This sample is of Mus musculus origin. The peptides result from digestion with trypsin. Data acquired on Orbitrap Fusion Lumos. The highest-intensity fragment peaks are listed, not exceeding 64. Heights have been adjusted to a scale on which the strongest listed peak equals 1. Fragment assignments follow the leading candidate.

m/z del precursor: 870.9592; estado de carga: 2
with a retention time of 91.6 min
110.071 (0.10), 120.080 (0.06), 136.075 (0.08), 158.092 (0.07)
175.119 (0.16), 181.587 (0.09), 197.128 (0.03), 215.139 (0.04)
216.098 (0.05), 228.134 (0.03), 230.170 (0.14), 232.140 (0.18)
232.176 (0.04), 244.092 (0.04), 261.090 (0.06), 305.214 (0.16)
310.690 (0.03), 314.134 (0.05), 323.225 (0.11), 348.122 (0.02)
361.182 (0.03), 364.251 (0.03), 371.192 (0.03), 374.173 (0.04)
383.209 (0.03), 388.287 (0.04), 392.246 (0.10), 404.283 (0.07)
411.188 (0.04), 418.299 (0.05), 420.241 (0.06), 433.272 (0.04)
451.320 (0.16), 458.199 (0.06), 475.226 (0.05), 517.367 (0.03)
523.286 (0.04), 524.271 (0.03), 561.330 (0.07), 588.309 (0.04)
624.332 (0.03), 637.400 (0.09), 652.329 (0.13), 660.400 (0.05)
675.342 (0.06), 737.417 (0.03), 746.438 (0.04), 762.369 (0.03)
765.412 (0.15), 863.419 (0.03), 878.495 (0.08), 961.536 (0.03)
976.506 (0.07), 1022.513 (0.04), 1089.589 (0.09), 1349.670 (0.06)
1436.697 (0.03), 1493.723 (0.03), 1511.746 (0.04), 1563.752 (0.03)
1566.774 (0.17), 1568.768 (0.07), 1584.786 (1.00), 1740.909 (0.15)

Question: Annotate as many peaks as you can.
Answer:
ion	m/z
y2	232.140
y1	175.119
whole tag	305.214
prec	1740.909
b4	765.412
b3	652.329
b1	392.246
y10	1089.589
b5	878.495
y1-NH3	158.092
y9	976.506
y12	1349.670
y4-NH3	458.199
y6	675.342
y4	475.226
int MEL	374.173
b2	523.286
y5	588.309
y7	762.369
a4	737.417
y3	361.182
y8	863.419
a3	624.332
a1	364.251
b6-H2O	961.536

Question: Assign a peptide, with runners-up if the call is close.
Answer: {"(tmtpro)-SMELLTSSLNEGR": "very high"}

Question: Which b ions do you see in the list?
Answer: b1, b2, b3, b4 and b5.